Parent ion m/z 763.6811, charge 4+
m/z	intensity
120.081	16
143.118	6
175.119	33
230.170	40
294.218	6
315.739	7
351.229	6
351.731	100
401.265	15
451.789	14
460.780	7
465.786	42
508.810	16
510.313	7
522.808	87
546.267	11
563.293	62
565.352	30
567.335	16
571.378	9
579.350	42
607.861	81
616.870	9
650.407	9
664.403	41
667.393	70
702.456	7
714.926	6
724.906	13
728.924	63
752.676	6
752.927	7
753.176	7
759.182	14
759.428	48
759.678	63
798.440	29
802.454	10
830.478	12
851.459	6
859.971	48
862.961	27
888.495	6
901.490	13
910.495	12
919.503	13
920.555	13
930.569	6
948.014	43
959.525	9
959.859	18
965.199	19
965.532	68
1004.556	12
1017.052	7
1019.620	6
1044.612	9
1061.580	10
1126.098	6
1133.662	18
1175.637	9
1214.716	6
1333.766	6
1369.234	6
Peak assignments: y1 (175.119); y5 (563.293); y6 (920.555); y6^2 (460.780); y7 (1019.620); y7^2 (510.313); y8 (1133.662); y8^2 (567.335); y9^2 (616.870); y10^2 (667.393); y11^2 (724.906); y12^2 (798.440); y13^2 (862.961); y14^2 (919.503); y15^2 (948.014); y16^2 (1004.556); y17^2 (1061.580); y18^2 (1126.098); y19^2 (1175.637); b1^2 (294.218); b2 (702.456); b2^2 (351.731); b3^2 (401.265); b4 (930.569); b4^2 (465.786); b5 (1044.612); b5^2 (522.808); b6^2 (579.350); b7 (1214.716); b7^2 (607.861); b8^2 (664.403); b9^2 (728.924); b10^2 (802.454); b11^2 (859.971); b12^2 (910.495); b14^2 (1017.052); b16^3 (830.478); y5-NH3 (546.267); b11-NH3^2 (851.459); b12-H2O^2 (901.490); precursor-H2O^4 (759.182); precursor-NH3^4 (759.428); internal-NVK[TMT6plex] (571.378); immonium F (120.081); cleaved tag (230.170); precursor-NH3^4 13C (759.678)
Leading candidate: [TMT6plex]-K[TMT6plex]DVENLGLEFDTVNVK[TMT6plex]PGYAR [99%]
Mods: a TMT 6/10/11-plex tag on the N-terminus, a TMT 6/10/11-plex tag on K1 and a TMT 6/10/11-plex tag on K16 | Error: -1.8 ppm | Bonds covered: 17 of 20 | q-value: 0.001 | From protein: Large ribosomal subunit protein bL9 (rplI, A0A1Z3W0V5) | Position in protein: 7-27 | Observed mass: 3050.695 Da | Stretches of unproven order: P17-A20

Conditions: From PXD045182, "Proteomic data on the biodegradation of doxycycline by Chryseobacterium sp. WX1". Biological source: Chryseobacterium sp. P567. Recorded for this sample: strain: WX1; material: cells; time: 24 h; medium: doxycycline degradation medium. Enzyme: trypsin. Instrument: Orbitrap Exploris 480 (fragmentation by HCD).